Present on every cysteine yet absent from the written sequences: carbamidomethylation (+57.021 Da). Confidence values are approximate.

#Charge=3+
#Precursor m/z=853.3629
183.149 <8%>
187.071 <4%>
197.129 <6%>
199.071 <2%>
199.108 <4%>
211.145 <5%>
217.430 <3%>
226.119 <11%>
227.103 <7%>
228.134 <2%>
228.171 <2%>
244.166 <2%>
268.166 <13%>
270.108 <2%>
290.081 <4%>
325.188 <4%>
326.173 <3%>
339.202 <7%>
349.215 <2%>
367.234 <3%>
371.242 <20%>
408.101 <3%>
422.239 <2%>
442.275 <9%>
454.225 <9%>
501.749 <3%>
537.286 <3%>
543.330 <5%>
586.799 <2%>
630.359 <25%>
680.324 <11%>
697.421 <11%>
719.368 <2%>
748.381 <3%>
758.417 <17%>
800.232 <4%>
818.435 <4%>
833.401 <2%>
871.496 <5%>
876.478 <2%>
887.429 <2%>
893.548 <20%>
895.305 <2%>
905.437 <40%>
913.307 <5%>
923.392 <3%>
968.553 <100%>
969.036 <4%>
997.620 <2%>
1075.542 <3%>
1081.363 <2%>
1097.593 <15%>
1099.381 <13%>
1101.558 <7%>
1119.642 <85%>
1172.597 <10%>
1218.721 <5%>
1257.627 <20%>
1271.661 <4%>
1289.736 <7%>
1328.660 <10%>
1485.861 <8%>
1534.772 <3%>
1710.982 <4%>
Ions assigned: 371.242 y3, 442.275 y4, 543.330 y5, 630.359 y6, 758.417 y7, 871.496 y8, 968.553 y9, 1097.593 y10, 1257.627 y11, 1328.660 y12, 408.101 b3, 800.232 b7, 913.307 b8, 1099.381 b10, 895.305 b8-H2O, 1081.363 b10-H2O, 183.149 int PL-CO, 187.071 int GE, 197.129 int PV, 199.108 int EP-CO, 211.145 int PL, 227.103 int EP, 228.134 int GIG, 268.166 int APV, 290.081 int CE, 339.202 int PLQ
Best match: CSCYGN[+0.9840]GIGEMACEPLQSTAPVR
Reliability: 95%
Theoretical neutral mass: 2557.0706 Da
Explained intensity: 52%
Backbone bonds with an ion: 14 of 22
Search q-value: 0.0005
Species: Danio rerio
Observed mass: 2557.067 Da

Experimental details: Species sampled: Danio rerio. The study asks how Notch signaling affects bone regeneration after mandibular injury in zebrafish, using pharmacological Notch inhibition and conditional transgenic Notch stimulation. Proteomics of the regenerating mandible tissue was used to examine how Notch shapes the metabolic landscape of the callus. Conditions of this sample: material: regenerating mandible tissue. Peptides were produced with trypsin as the protease. Tandem mass spectra were obtained on Q Exactive HF. Fragment peaks have been charge-reduced to 1+ wherever their charge could be determined.